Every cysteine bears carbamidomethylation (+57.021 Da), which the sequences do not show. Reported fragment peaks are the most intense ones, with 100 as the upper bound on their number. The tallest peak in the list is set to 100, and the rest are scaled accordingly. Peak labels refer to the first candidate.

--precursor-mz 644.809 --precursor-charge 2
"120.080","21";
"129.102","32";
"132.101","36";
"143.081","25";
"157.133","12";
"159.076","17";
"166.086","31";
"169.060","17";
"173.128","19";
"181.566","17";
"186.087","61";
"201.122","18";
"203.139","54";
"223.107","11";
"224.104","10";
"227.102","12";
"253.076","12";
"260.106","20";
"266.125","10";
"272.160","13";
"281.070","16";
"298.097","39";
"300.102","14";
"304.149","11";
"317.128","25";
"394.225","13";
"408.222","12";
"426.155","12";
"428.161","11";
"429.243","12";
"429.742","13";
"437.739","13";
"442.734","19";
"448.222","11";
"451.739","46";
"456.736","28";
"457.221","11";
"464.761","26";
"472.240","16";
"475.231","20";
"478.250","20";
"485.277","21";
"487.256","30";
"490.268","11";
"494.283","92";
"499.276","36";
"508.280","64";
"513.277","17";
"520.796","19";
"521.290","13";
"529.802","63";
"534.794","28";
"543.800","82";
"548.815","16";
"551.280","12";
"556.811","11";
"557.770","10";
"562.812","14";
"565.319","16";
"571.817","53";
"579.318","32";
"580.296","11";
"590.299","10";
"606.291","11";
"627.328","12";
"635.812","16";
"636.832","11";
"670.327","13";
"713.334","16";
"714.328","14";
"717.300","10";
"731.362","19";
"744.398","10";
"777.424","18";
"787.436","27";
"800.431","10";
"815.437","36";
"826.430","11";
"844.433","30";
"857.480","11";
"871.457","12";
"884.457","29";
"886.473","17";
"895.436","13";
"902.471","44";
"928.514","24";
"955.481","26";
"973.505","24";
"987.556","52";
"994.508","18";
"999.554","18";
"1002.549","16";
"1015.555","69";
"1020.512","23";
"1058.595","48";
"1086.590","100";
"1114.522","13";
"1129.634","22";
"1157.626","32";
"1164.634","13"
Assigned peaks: 166.086 (y1), 475.231 (y4), 844.433 (y7), 186.087 (b2), 317.128 (b3), 457.221 (y4-H2O), 713.334 (y6-H2O), 714.328 (y6-NH3), 826.430 (y7-H2O), 169.060 (b2-NH3), 300.102 (b3-NH3), 428.161 (b4-NH3), 635.812 (parent-H2O(2+)), 120.080 (F immonium)
Call: ANMQLQQHTAF (confidence 0.90)
Modifications: none; Chemical formula: C55H85N17O17S; Theoretical neutral mass: 1287.6030 Da; Explained intensity: 13%; Backbone bonds with an ion: 5 of 10; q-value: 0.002; Species: Homo sapiens; Neutral mass: 1287.603 Da; Order taken from the database: A1-N2, L5-Q7, H8-A10

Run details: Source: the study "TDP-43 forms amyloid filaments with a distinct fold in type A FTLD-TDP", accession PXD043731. The sample under study is from Homo sapiens. Protease used: chymotrypsin. The mass spectrometer used was Orbitrap Eclipse, with HCD as the fragmentation method.